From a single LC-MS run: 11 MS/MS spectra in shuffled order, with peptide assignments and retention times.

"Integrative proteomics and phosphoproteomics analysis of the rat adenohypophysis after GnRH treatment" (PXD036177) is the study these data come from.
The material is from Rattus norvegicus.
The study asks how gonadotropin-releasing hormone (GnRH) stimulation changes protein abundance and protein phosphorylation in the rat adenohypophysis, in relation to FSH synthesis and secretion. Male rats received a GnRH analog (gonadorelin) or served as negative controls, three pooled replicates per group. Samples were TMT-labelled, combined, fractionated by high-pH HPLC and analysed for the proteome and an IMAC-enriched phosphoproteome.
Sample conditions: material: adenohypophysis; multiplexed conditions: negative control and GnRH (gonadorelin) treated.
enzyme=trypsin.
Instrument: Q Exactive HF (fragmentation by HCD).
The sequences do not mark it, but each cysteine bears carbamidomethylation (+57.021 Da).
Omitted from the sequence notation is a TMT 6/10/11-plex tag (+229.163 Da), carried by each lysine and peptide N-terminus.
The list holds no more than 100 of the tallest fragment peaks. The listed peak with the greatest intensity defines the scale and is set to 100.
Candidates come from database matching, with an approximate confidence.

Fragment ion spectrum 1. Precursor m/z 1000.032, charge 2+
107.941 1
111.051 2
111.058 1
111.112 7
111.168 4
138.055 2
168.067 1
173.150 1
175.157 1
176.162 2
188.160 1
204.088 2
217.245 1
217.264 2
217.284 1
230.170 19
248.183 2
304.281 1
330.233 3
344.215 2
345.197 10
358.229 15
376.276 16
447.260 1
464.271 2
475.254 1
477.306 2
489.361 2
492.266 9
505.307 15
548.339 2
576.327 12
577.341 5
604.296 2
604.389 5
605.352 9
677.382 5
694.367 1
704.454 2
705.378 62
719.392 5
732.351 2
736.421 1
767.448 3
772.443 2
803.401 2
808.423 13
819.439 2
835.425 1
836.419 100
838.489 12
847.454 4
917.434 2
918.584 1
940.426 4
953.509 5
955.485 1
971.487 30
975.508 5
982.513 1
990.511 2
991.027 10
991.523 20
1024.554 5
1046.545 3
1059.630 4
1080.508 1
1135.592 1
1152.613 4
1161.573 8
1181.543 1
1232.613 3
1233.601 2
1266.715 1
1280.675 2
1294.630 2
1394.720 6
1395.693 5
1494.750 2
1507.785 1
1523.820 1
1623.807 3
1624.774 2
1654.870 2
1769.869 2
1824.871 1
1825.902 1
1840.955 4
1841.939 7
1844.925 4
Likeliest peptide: DFINQQADAYVEK
Match probability: 99%
Ion assignments: 376.276 (y_1), 604.389 (y_3), 767.448 (y_4), 838.489 (y_5), 953.509 (y_6), 1024.554 (y_7), 1152.613 (y_8), 1280.675 (y_9), 1394.720 (y_10), 1507.785 (y_11), 1654.870 (y_12), 345.197 (b_1), 492.266 (b_2), 605.352 (b_3), 719.392 (b_4), 847.454 (b_5), 975.508 (b_6), 1046.545 (b_7), 1161.573 (b_8), 1232.613 (b_9), 1395.693 (b_10), 1494.750 (b_11), 1623.807 (b_12), 1135.592 (y_8-NH3), 464.271 (a_2), 991.027 (prec-H2O++), 991.523 (prec-NH3++), 230.170 (cleaved tag)
tR = 41.0 min

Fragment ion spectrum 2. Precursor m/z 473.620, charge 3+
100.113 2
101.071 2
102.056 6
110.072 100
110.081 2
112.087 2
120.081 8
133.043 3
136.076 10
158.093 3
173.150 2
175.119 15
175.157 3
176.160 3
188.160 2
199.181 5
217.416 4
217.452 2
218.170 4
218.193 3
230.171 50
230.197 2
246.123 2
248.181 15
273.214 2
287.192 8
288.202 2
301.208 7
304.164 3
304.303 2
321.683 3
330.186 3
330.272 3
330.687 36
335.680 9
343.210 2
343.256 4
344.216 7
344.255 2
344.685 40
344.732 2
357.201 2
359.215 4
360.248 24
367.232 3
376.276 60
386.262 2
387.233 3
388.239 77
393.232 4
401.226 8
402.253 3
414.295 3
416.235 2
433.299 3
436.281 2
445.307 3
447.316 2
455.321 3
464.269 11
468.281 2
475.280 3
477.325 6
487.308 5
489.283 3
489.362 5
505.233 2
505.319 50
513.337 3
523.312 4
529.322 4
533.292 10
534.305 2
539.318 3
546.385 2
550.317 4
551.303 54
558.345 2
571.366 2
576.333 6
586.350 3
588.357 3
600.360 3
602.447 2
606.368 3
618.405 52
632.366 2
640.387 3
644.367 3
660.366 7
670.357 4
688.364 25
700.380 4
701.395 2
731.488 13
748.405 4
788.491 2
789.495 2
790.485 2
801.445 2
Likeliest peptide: YASHLLEK
Match probability: 99%
Ion assignments: 376.276 (y_1), 505.319 (y_2), 618.405 (y_3), 731.488 (y_4), 393.232 (b_1), 464.269 (b_2), 551.303 (b_3), 688.364 (b_4), 344.685 (b_4++), 801.445 (b_5), 401.226 (b_5++), 487.308 (y_2-H2O), 533.292 (b_3-H2O), 670.357 (b_4-H2O), 335.680 (b_4-H2O++), 523.312 (a_3), 660.366 (a_4), 102.056 (imm E), 110.072 (imm H), 136.076 (imm Y), 230.171 (cleaved tag)
tR = 29.5 min

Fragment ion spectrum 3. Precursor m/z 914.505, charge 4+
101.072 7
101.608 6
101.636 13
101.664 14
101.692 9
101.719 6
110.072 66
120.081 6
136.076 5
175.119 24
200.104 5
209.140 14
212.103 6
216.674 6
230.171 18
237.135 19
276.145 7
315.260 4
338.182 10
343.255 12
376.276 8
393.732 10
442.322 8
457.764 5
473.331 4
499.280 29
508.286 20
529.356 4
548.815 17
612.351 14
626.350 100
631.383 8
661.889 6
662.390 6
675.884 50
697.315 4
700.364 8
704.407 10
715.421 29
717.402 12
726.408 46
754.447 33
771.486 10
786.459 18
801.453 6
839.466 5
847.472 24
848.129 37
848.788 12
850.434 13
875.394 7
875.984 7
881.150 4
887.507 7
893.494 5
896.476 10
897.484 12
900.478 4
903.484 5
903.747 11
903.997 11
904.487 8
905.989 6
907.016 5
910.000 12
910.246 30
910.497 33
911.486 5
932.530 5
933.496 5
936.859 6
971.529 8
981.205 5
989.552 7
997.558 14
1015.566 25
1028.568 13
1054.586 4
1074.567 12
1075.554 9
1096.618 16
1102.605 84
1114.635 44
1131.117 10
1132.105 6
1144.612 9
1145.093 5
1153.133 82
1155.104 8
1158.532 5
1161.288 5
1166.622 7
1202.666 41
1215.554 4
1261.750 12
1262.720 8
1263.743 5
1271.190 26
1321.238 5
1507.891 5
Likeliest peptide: IVSGEAQTVHVTPENLQDFVGKPVFTVER
Match probability: 99%
Ion assignments: 175.119 (y_1), 847.472 (y_7), 1261.750 (y_9), 631.383 (y_9++), 1507.891 (y_11), 754.447 (y_11++), 875.984 (y_13++), 932.530 (y_14++), 989.552 (y_15++), 1102.605 (y_17++), 1153.133 (y_18++), 1202.666 (y_19++), 1271.190 (y_20++), 343.255 (b_1), 442.322 (b_2), 529.356 (b_3), 715.421 (b_5), 786.459 (b_6), 1015.566 (b_8), 1114.635 (b_9), 626.350 (b_10++), 675.884 (b_11++), 726.408 (b_12++), 839.466 (b_14++), 896.476 (b_15++), 1074.567 (b_18++), 936.859 (b_22+++), 1144.612 (y_18-NH3++), 897.484 (b_7-NH3), 997.558 (b_8-H2O), 1096.618 (b_9-H2O), 717.402 (b_12-H2O++), 315.260 (a_1), 910.000 (prec-H2O++++), 910.246 (prec-NH3++++), 200.104 (int. AQ), 209.140 (int. VH-CO), 237.135 (int. VH), 338.182 (int. TVH), 697.315 (int. PENLQD), 101.072 (imm Q), 110.072 (imm H), 120.081 (imm F), 230.171 (cleaved tag), 910.497 (prec-NH3++++ M+1)
tR = 47.7 min

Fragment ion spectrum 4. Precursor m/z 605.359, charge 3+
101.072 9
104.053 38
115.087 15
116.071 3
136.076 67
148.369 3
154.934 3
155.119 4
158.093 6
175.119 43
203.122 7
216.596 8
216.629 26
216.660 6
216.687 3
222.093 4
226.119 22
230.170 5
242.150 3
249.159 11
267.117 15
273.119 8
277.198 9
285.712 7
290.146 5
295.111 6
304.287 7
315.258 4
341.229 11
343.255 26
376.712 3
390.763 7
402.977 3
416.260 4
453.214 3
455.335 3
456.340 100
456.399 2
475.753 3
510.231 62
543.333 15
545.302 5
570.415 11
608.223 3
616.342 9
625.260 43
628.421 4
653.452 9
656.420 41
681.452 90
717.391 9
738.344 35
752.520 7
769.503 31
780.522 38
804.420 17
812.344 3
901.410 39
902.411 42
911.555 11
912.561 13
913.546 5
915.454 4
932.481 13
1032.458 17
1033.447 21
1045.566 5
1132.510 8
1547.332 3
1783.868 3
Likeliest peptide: AELLLLQSTAEQLR
Match probability: 99%
Ion assignments: 175.119 (y_1), 416.260 (y_3), 545.302 (y_4), 616.342 (y_5), 717.391 (y_6), 804.420 (y_7), 932.481 (y_8), 1045.566 (y_9), 543.333 (b_3), 656.420 (b_4), 769.503 (b_5), 158.093 (y_1-NH3), 915.454 (y_8-NH3), 628.421 (a_4), 101.072 (imm Q), 230.170 (cleaved tag)
Likely also present: LLPQVMYLDGYDR (3+, m/z 604.66): 290.146 (y_2), 453.214 (y_3), 456.340 (b_2), 510.231 (y_4), 625.260 (y_5), 681.452 (b_4), 738.344 (y_6), 780.522 (b_5), 901.410 (y_7), 911.555 (b_6)
tR = 50.0 min

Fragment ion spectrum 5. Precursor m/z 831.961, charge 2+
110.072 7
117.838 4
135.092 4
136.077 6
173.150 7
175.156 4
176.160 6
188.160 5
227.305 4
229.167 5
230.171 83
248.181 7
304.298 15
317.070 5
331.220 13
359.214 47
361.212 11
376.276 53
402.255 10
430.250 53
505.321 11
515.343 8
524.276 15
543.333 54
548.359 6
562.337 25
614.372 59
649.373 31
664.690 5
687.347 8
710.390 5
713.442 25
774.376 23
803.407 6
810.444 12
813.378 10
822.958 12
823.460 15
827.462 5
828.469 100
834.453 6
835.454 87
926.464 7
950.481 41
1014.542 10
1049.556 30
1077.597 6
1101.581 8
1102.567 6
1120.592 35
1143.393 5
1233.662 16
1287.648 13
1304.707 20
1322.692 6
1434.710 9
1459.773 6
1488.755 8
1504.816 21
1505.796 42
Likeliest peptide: EALAVDWSGEK
Match probability: 99%
Ion assignments: 376.276 (y_1), 505.321 (y_2), 562.337 (y_3), 649.373 (y_4), 835.454 (y_5), 950.481 (y_6), 1049.556 (y_7), 1120.592 (y_8), 1233.662 (y_9), 1304.707 (y_10), 359.214 (b_1), 430.250 (b_2), 543.333 (b_3), 614.372 (b_4), 713.442 (b_5), 828.469 (b_6), 1014.542 (b_7), 1101.581 (b_8), 1287.648 (b_10), 1102.567 (y_8-H2O), 331.220 (a_1), 402.255 (a_2), 515.343 (a_3), 822.958 (prec-H2O++), 230.171 (cleaved tag), 823.460 (prec-H2O++ M+1)
tR = 42.3 min

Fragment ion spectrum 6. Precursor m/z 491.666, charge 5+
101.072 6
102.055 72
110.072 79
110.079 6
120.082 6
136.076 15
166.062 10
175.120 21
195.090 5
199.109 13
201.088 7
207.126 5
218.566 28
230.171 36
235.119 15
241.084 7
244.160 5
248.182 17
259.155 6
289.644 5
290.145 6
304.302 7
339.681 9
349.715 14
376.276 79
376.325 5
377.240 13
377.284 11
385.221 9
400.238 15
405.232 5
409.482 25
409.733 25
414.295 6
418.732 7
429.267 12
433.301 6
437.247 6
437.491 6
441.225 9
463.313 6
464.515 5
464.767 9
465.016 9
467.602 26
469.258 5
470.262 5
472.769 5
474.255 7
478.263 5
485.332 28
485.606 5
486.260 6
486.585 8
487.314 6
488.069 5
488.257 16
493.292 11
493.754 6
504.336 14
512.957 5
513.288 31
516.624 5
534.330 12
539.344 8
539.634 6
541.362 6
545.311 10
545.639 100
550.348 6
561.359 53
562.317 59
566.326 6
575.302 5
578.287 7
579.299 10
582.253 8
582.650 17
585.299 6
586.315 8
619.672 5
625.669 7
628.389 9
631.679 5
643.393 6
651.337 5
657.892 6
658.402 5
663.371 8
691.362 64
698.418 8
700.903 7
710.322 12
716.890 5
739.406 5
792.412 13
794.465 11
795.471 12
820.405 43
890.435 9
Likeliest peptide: FNAEEPHDKETHGQK
Match probability: 99%
Ion assignments: 376.276 (y_1), 504.336 (y_2), 561.359 (y_3), 698.418 (y_4), 349.715 (y_4++), 400.238 (y_5++), 643.393 (y_7++), 429.267 (y_7+++), 700.903 (y_8++), 467.602 (y_8+++), 513.288 (y_9+++), 545.639 (y_10+++), 631.679 (y_12+++), 377.240 (b_1), 562.317 (b_3), 691.362 (b_4), 820.405 (b_5), 487.314 (y_2-NH3), 244.160 (y_2-NH3++), 474.255 (b_2-NH3), 534.330 (a_3), 663.371 (a_4), 792.412 (a_5), 488.069 (prec-H2O^5), 488.257 (prec-NH3^5), 195.090 (int. HG), 201.088 (int. AE), 207.126 (int. PH-CO), 235.119 (int. PH), 101.072 (imm Q), 102.055 (imm E), 110.072 (imm H), 120.082 (imm F), 230.171 (cleaved tag)
tR = 17.3 min

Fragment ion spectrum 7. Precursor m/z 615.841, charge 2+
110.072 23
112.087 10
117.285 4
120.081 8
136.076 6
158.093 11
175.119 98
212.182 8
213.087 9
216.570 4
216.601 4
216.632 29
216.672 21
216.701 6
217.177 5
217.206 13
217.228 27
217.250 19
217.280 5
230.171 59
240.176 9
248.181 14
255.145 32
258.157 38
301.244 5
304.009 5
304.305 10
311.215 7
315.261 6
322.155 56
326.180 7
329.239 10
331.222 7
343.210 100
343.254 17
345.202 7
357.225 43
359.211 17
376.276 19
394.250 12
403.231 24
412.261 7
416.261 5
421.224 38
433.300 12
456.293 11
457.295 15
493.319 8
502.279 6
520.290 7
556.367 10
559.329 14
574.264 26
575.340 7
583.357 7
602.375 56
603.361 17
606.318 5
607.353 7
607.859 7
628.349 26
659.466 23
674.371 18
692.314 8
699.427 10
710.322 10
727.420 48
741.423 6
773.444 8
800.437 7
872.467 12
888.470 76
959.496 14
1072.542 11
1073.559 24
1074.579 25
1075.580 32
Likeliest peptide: EMLAVDAPR
Match probability: 99%
Ion assignments: 175.119 (y_1), 343.210 (y_3), 628.349 (y_6), 741.423 (y_7), 872.467 (y_8), 359.211 (b_1), 674.371 (b_4), 773.444 (b_5), 888.470 (b_6), 959.496 (b_7), 158.093 (y_1-NH3), 255.145 (y_2-NH3), 326.180 (y_3-NH3), 331.222 (a_1), 575.340 (a_3), 112.087 (imm R-NH3), 230.171 (cleaved tag)
tR = 31.4 min

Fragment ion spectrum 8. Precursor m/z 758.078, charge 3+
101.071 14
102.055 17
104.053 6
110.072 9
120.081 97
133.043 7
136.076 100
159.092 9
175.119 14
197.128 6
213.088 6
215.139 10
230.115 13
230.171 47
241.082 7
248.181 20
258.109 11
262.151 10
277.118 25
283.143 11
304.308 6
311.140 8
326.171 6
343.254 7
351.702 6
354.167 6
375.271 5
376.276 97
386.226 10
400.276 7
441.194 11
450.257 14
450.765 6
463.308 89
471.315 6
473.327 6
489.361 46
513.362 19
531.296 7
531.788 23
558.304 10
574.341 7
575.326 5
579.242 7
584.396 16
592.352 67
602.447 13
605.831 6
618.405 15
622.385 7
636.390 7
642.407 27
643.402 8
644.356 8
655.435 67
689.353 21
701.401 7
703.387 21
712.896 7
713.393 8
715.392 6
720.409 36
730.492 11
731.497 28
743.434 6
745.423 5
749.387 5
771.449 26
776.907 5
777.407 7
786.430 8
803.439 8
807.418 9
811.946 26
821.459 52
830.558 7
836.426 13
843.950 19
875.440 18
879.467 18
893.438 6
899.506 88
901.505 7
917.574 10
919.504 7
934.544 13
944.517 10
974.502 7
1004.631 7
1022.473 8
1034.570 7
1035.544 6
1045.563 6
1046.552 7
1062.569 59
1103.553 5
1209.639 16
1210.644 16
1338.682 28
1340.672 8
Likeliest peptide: GILEEQYFELTQESK
Match probability: 99%
Ion assignments: 376.276 (y_1), 463.308 (y_2), 592.352 (y_3), 720.409 (y_4), 821.459 (y_5), 934.544 (y_6), 1210.644 (y_8), 605.831 (y_8++), 400.276 (b_2), 513.362 (b_3), 642.407 (b_4), 771.449 (b_5), 899.506 (b_6), 1062.569 (b_7), 1209.639 (b_8), 1338.682 (b_9), 574.341 (y_3-H2O), 575.326 (y_3-NH3), 703.387 (y_4-NH3), 351.702 (y_4-H2O++), 1046.552 (y_7-NH3), 1034.570 (a_7), 197.128 (int. LT-H2O), 215.139 (int. LT), 230.115 (int. TQ), 258.109 (int. EQ), 277.118 (int. FE), 283.143 (int. YF-CO), 311.140 (int. YF), 101.071 (imm Q), 102.055 (imm E), 120.081 (imm F), 136.076 (imm Y), 230.171 (cleaved tag)
tR = 48.3 min

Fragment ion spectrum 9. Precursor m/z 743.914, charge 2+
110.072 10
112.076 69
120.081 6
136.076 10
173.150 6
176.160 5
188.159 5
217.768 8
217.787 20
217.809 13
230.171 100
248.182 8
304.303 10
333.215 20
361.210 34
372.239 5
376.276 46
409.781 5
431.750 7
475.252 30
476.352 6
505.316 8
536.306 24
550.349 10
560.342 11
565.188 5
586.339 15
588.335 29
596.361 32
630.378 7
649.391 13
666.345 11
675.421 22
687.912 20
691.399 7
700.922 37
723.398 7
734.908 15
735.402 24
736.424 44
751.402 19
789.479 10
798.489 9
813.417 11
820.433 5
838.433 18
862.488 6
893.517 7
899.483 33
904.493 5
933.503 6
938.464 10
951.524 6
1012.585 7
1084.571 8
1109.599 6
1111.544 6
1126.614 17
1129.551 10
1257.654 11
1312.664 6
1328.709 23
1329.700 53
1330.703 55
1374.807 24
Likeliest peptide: MNLYSLCK
Match probability: 99%
Ion assignments: 376.276 (y_1), 536.306 (y_2), 649.391 (y_3), 736.424 (y_4), 899.483 (y_5), 1126.614 (y_7), 361.210 (b_1), 475.252 (b_2), 588.335 (b_3), 751.402 (b_4), 838.433 (b_5), 951.524 (b_6), 1111.544 (b_7), 1109.599 (y_7-NH3), 820.433 (b_5-H2O), 933.503 (b_6-H2O), 333.215 (a_1), 560.342 (a_3), 734.908 (prec-H2O++), 735.402 (prec-NH3++), 136.076 (imm Y), 230.171 (cleaved tag)
tR = 43.5 min

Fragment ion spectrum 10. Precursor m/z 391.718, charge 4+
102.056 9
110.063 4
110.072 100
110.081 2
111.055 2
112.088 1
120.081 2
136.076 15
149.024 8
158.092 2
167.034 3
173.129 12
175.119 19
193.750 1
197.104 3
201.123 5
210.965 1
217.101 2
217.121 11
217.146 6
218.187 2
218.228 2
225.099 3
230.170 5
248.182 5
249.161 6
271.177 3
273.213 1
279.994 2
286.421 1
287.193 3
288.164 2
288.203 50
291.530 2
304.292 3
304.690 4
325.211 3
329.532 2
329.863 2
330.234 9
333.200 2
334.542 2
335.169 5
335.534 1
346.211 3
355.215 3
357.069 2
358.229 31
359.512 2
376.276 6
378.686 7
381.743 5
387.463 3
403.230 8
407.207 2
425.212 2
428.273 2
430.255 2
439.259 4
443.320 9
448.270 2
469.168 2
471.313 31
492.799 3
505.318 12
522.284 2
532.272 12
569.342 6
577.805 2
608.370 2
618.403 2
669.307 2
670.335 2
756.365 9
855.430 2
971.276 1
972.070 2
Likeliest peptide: GALHTVSHEDIR
Match probability: 99%
Ion assignments: 175.119 (y_1), 288.203 (y_2), 403.230 (y_3), 532.272 (y_4), 335.169 (y_5++), 756.365 (y_6), 378.686 (y_6++), 855.430 (y_7), 287.193 (b_1), 358.229 (b_2), 471.313 (b_3), 608.370 (b_4), 304.690 (b_4++), 355.215 (b_5++), 158.092 (y_1-NH3), 271.177 (y_2-NH3), 346.211 (b_5-H2O++), 439.259 (b_7-H2O++), 330.234 (a_2), 443.320 (a_3), 387.463 (prec-NH3++++), 173.129 (int. TV-CO), 197.104 (int. SH-CO), 201.123 (int. TV), 225.099 (int. SH), 425.212 (int. HTVS), 469.168 (int. SHED), 102.056 (imm E), 110.072 (imm H), 112.088 (imm R-NH3), 230.170 (cleaved tag)
tR = 14.9 min

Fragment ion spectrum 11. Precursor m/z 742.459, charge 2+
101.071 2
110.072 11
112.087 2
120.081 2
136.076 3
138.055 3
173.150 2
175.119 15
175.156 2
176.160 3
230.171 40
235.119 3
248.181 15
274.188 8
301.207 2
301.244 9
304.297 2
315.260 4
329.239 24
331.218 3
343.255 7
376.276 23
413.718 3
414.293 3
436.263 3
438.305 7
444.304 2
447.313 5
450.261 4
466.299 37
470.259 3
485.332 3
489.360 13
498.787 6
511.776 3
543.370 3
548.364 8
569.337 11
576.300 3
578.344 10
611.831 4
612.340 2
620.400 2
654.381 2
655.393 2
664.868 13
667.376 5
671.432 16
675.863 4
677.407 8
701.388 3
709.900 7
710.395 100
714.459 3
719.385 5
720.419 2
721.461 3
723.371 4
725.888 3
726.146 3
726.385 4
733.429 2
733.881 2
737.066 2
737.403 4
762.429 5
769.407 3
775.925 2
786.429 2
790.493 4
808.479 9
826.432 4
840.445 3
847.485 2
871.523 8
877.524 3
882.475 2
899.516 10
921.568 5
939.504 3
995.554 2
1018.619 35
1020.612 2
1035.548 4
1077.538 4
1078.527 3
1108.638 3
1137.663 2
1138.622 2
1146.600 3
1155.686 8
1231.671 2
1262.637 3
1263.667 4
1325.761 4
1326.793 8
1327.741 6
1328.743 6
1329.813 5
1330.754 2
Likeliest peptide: VHPISTMIK
Match probability: 99%
Ion assignments: 376.276 (y_1), 489.360 (y_2), 620.400 (y_3), 808.479 (y_5), 921.568 (y_6), 1018.619 (y_7), 1155.686 (y_8), 578.344 (y_8++), 329.239 (b_1), 466.299 (b_2), 995.554 (b_7), 1108.638 (b_8), 1137.663 (y_8-H2O), 569.337 (y_8-H2O++), 301.244 (a_1), 438.305 (a_2), 110.072 (imm H), 230.171 (cleaved tag)
Likely also present: DREVGIPPEQSLETAK (3+, m/z 743.08): 447.313 (y_2), 548.364 (y_3), 677.407 (y_4), 786.429 (b_5), 790.493 (y_5), 877.524 (y_6), 899.516 (b_6), 1231.671 (y_9)
tR = 32.1 min